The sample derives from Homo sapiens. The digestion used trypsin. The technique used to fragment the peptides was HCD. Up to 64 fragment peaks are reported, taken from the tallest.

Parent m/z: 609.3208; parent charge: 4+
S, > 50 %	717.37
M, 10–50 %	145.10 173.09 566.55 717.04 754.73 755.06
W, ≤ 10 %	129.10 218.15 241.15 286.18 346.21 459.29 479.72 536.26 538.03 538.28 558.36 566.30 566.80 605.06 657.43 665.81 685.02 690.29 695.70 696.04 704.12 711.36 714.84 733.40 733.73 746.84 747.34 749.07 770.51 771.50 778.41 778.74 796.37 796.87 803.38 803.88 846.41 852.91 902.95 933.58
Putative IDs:
  TALPNM[+15.9949]DREAKEEYLVVIQAK [very high]
Mods: oxidation on M6 | Explained intensity: 63% | Bonds covered: 10 of 20 | From protein: Cadherin-8 (CDH8, P55286) | Position in protein: 227-247 | Residues whose order the peaks leave open: P4-E13, A20-K21
Fragment ions: 717.37 (y18^3+ M+1), 717.04 (y18^3+), 173.09 (b2), 754.73 (y19^3+), 145.10 (a2), 657.43 (y6), 558.36 (y5), 286.18 (b3), 566.30 (y19^4+), 459.29 (y4), 770.51 (y7), 605.06 (precursor-NH3^4+), 778.41 (y20^3+), 933.58 (y8), 538.03 (y18^4+), 346.21 (y3), 218.15 (y2), 129.10 (y1-H2O)